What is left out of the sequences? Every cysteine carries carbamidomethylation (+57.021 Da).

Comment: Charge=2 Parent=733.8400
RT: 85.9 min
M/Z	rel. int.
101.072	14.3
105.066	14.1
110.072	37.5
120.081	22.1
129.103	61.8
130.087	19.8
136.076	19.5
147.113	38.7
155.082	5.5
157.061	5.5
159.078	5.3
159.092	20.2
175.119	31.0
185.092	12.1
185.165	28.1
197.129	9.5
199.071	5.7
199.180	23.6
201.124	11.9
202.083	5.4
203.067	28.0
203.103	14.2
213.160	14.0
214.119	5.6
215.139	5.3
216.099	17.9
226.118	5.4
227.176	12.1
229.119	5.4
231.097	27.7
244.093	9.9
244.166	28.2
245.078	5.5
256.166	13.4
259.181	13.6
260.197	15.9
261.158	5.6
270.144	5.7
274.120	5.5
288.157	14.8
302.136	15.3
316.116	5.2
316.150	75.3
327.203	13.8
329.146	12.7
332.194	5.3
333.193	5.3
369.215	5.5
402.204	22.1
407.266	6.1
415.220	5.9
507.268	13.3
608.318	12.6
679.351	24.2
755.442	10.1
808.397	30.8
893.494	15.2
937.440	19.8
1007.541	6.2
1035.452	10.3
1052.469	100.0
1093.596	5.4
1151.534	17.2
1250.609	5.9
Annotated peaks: immonium Q 101.072 | immonium F 120.081 | y1 175.119 | b2 203.067 | a3 288.157 | internal EAT 302.136 | b3 316.150 | b4 415.220 | y4 507.268 | y5 608.318 | y6 679.351 | y7 808.397 | y8 937.440 | y9 1052.469 | y10 1151.534
Suggested sequence: SDLVN[Deamidated]EEATGQFR
Conf.: confident
Calculated monoisotopic mass: 1465.6685 Da
Bond coverage: 9 of 12
Observed mass: 1465.665 Da
Order taken from the database: S1-D2, G10-F12

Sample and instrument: The sample is from Homo sapiens. Sample conditions: material: colon mucosa biopsy (sigmoid); clinical group: ulcerative colitis (non-inflamed tissue); method: nanoLC C18, Q Exactive Plus, positive DDA, label-free. Protease used: trypsin. Frag. method: HCD.